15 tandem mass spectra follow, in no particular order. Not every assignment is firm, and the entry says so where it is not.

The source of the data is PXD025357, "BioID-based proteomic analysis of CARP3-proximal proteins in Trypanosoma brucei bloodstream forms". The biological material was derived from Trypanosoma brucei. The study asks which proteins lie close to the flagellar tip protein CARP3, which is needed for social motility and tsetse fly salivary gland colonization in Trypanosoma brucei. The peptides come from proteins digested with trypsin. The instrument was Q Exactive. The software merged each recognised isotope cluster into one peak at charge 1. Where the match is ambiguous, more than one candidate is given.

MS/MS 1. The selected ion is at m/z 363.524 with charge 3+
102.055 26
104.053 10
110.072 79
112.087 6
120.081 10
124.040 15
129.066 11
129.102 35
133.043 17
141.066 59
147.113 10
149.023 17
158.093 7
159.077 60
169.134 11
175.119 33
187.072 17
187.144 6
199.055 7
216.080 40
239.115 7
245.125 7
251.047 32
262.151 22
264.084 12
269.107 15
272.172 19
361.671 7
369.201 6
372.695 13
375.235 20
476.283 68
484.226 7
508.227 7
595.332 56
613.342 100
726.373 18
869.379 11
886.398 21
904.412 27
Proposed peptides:
#1 PVAVTHDGHR (prob. 50%)
#2 other (prob. 50%)
Fragment matches:
immonium H	110.072
immonium R-NH3	112.087
y1-NH3	158.093
a2	169.134
y1	175.119
y6++	361.671
y3	369.201
y4	484.226

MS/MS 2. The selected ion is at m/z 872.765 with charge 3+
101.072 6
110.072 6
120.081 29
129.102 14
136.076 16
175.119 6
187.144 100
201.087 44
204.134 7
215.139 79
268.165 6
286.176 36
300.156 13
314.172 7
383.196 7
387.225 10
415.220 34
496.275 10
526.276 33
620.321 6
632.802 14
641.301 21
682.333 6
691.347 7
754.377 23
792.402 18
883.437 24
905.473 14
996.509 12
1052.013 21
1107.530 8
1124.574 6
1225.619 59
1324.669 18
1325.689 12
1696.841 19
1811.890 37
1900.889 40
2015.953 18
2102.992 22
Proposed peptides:
#1 TLAEVSGFN[Deamidated]GTDVVTQLEIDHNAGK (prob. 90%)
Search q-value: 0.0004 | Order not fixed by the main ion series: T1-L2, G7-F8, G10-V13, H21-A23, G24-K25
Fragment matches:
immonium Q	101.072
immonium H	110.072
immonium F	120.081
y1-H2O	129.102
a2	187.144
internal-AE	201.087
y2	204.134
b2	215.139
b3-H2O	268.165
b3	286.176
internal-AEV	300.156
internal-LAE	314.172
a4	387.225
b4	415.220
b5-H2O	496.275
y5	526.276
y6	641.301
y7	754.377
y8	883.437
y9	996.509
y20++	1052.013
y10-NH3	1107.530
y10	1124.574
y11	1225.619
y12	1324.669
y16	1696.841
y17	1811.890
y19	2015.953
y20	2102.992

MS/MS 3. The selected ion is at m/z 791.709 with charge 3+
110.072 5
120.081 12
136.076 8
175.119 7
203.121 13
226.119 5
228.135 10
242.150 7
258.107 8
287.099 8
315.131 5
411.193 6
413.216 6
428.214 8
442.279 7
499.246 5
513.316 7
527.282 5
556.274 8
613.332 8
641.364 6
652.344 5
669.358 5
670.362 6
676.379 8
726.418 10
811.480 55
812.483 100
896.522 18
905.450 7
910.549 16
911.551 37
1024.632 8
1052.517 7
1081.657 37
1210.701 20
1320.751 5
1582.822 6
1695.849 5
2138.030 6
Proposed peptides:
#1 N[Deamidated]GNYEVSHEGNFQGLLSLHEK (prob. 65%)
#2 NGN[Deamidated]YEVSHEGNFQGLLSLHEK (prob. 20%)
Fragment matches, assuming the first:
immonium H	110.072
immonium F	120.081
immonium Y	136.076
b3	287.099
y3	413.216
y5	613.332
y6	726.418
y8	896.522
y15	1695.849

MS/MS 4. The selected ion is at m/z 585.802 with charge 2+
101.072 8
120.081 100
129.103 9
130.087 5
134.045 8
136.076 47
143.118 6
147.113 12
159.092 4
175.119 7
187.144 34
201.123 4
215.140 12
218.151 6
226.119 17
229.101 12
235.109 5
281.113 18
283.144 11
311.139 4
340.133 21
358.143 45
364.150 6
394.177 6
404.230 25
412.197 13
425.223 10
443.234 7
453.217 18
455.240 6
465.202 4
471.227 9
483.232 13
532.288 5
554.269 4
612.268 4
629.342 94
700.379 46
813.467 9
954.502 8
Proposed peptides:
#1 C[Pyro-carbamidomethyl]ITLAPQWAK (prob. 50%)
#2 other (prob. 50%)
Fragment matches:
immonium Q	101.072
y1-H2O	129.103
y1-NH3	130.087
y1	147.113
immonium W	159.092
internal-IT-CO	187.144
y2-NH3	201.123
internal-IT	215.140
y2	218.151
internal-PQ	226.119
a2	229.101
b3-H2O	340.133
b3	358.143
y3	404.230
internal-PQW	412.197
a4	443.234
b4-H2O	453.217
b4	471.227
internal-APQW	483.232
y4	532.288
y5	629.342
y6	700.379
y7	813.467

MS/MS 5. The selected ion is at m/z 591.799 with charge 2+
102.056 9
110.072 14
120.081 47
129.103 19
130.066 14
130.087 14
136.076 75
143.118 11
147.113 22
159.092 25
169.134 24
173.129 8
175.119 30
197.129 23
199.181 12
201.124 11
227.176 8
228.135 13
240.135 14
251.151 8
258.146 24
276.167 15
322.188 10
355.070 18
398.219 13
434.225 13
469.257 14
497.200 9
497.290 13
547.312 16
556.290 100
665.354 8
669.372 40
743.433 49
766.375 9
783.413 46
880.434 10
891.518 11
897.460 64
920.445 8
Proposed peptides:
#1 N[Deamidated]GLNNISFFR (prob. 98%)
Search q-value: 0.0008 | Order not fixed by the main ion series: N1-L3
Fragment matches:
immonium F	120.081
internal-IS-CO	173.129
y1	175.119
internal-IS	201.124
internal-LN	228.135
a3	258.146
y2	322.188
y3	469.257
b5-NH3	497.200
y4	556.290
y5	669.372
y6	783.413
y7-NH3	880.434
y7	897.460

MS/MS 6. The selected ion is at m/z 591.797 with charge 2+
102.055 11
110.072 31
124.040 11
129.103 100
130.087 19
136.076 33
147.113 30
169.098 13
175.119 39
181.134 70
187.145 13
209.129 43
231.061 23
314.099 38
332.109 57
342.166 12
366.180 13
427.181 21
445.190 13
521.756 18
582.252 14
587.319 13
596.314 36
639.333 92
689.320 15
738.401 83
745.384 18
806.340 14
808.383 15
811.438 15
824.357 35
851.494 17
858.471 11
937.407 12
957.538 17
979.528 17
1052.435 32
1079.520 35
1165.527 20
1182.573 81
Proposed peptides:
#1 DDTLVVNGH[Carbamidomethyl]R (prob. 70%)
#2 other (prob. 30%)
Fragment matches:
immonium H	110.072
y1	175.119
b2	231.061
b3-H2O	314.099
b3	332.109
b4-H2O	427.181
b4	445.190
y5	639.333
y6	738.401

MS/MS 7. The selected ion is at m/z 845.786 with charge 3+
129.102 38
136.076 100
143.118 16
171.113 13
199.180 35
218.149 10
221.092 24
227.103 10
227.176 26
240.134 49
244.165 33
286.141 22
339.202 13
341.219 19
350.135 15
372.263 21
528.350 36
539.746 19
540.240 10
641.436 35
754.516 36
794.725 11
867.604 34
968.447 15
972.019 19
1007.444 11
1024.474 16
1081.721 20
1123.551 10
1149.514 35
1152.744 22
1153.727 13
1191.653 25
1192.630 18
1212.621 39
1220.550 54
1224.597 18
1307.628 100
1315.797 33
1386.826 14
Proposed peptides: unassigned

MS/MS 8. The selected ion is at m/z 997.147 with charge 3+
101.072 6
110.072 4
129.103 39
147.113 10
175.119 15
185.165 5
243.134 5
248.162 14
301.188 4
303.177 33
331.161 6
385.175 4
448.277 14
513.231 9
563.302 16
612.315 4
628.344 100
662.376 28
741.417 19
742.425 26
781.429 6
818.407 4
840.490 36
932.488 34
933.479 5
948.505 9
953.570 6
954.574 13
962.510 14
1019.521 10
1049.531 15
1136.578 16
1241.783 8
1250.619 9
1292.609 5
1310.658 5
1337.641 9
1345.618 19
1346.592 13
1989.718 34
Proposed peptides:
#1 LEQNSFVGNTTGVNSTSNSSSNVVDSLTK at M+3 (prob. 65%)
#2 LEQNSFVGNTTGVN[Deamidated]STSNSSSNVVDSLTK at M+2 (prob. 10%)
#3 LEQNSFVGN[Deamidated]TTGVNSTSNSSSNVVDSLTK at M+2 (prob. 10%)
Fragment matches, assuming the first:
immonium Q	101.072
y1-H2O	129.103
y1	147.113
b2	243.134
y2	248.162
y4	448.277
y5	563.302
y6	662.376
b7	818.407
y9	962.510
y10	1049.531
y11	1136.578
y12	1250.619
y13	1337.641

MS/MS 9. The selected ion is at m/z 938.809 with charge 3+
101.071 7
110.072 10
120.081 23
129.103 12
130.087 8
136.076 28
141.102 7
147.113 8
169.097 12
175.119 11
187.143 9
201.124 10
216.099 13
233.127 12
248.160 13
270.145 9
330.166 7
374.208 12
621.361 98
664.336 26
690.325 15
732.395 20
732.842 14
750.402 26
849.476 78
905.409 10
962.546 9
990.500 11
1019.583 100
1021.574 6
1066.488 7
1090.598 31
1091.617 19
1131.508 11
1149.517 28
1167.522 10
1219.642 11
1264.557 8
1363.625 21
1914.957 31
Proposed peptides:
#1 VHN[Deamidated]GVGVEDGTTIDSLEAGIVEPYLTK (prob. 80%)
#2 other (prob. 20%)
Fragment matches:
immonium H	110.072
y1-H2O	129.103
y1-NH3	130.087
immonium Y	136.076
y1	147.113
internal-SL	201.124
y2	248.160
internal-TID	330.166
internal-PYL	374.208
y5	621.361
b7	664.336
y6-H2O	732.395
b15-H2O++	732.842
y6	750.402
y7	849.476
y8	962.546
y9	1019.583
b11	1066.488
y10	1090.598
b12-H2O	1149.517
b12	1167.522
y11	1219.642

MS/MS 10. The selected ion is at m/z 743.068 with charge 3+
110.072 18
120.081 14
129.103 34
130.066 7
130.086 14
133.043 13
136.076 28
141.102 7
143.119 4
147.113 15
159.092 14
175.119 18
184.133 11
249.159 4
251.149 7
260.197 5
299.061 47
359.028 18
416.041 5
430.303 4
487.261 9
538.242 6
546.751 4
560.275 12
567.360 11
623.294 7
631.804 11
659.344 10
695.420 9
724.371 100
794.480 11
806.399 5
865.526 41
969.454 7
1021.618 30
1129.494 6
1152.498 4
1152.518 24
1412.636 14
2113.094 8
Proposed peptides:
#1 IPEHKEEDNLGVAVQHAVLK at M+1 (prob. 99%)
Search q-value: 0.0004 | Order not fixed by the main ion series: P2-N9, A13-V14, A17-V18
Fragment matches:
immonium H	110.072
y1-H2O	129.103
y1-NH3	130.086
y1	147.113
y2	260.197
y4	430.303
b9-NH3++	538.242
b9++	546.751
y5	567.360
b11-NH3++	623.294
b11++	631.804
y6	695.420
y8	865.526
y10	1021.618
y19	2113.094

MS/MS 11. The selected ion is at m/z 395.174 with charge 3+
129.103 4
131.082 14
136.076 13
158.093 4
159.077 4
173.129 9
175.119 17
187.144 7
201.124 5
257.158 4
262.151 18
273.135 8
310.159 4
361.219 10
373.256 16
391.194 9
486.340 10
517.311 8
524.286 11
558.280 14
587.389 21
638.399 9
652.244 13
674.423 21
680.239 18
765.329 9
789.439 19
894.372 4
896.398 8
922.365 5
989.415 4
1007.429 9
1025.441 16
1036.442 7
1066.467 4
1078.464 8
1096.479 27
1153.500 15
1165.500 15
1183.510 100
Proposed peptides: unassigned

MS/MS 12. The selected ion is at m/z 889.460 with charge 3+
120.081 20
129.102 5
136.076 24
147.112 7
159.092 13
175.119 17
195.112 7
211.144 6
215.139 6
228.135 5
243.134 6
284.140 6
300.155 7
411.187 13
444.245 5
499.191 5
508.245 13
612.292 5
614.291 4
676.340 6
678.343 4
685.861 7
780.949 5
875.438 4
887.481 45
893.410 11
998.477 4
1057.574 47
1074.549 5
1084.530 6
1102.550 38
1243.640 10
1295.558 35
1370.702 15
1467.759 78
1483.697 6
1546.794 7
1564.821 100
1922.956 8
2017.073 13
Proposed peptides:
#1 LPGFSFPELNPPPTN[Deamidated]GIPQLC[Carbamidomethyl]TIR (prob. 85%)
#2 other (prob. 15%)
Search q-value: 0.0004 | Order not fixed by the main ion series: L1-P2, G3-E8, L9-N10, P13-N15, G16-I17, P18-I23
Fragment matches:
immonium F	120.081
y1	175.119
internal-PP	195.112
b2	211.144
internal-TI	215.139
internal-LN	228.135
internal-EL	243.134
internal-PPTN[Deamidated]	411.187
y7++	444.245
y12++	685.861
b8	875.438
y7	887.481
y9	1057.574
y19-NH3++	1074.549
b10-H2O	1084.530
b10	1102.550
y12	1370.702
y13	1467.759
y14-H2O	1546.794
y14	1564.821

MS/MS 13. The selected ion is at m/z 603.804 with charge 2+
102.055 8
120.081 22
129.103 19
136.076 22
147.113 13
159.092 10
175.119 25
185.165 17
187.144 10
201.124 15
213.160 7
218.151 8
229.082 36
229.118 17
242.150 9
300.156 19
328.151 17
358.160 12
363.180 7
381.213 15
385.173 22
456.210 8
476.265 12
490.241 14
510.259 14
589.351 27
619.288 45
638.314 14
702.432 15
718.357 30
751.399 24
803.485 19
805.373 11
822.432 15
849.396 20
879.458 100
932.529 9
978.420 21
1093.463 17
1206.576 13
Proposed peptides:
#1 [Formyl]-EAVGALQEYAK (prob. 90%)
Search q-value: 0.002 | Order not fixed by the main ion series: E1-A2
Fragment matches:
immonium E	102.055
y1-H2O	129.103
immonium Y	136.076
y1	147.113
y2-NH3	201.124
y2	218.151
b2	229.082
internal-LQ	242.150
a3	300.156
b3	328.151
y3	381.213
b4	385.173
b5	456.210
y4	510.259
y5	638.314
y6	751.399
y7	822.432
y8	879.458

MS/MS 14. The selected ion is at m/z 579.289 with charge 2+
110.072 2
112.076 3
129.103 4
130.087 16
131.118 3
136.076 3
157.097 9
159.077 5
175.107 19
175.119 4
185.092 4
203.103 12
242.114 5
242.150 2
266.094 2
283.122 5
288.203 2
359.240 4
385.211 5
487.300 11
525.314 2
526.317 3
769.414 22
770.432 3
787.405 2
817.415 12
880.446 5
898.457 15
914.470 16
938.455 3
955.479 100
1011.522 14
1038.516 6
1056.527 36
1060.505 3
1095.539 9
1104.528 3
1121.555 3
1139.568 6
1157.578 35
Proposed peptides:
#1 GSPPPGSSGGLSR at M+2 (prob. 55%)
#2 TASFWLNYR (prob. 10%)
#3 other (prob. 35%)
Fragment matches, assuming the first:
y1	175.119
b3	242.114
y9	817.415
y10	914.470
y11	1011.522

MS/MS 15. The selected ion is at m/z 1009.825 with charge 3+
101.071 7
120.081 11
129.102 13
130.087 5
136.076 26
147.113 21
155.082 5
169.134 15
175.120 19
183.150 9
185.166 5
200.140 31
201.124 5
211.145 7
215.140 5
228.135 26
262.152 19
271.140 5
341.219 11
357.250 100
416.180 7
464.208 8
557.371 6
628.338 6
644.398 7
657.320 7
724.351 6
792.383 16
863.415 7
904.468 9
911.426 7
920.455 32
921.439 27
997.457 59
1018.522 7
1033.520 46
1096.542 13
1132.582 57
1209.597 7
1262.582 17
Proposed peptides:
#1 LTYEVANLYGPVEESVDEC[Carbamidomethyl]DVSSIPLK at M+1 (prob. 85%)
#2 other (prob. 15%)
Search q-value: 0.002 | Order not fixed by the main ion series: L1-T2, Y3-L8, Y9-V16, D17-E18, C19-V21, S23-I24, P25-L26
Fragment matches:
y1-H2O	129.102
y1-NH3	130.087
immonium Y	136.076
y1	147.113
b2	215.140
y3	357.250
y5	557.371
y6	644.398
b8	904.468
y9	1018.522
y11	1262.582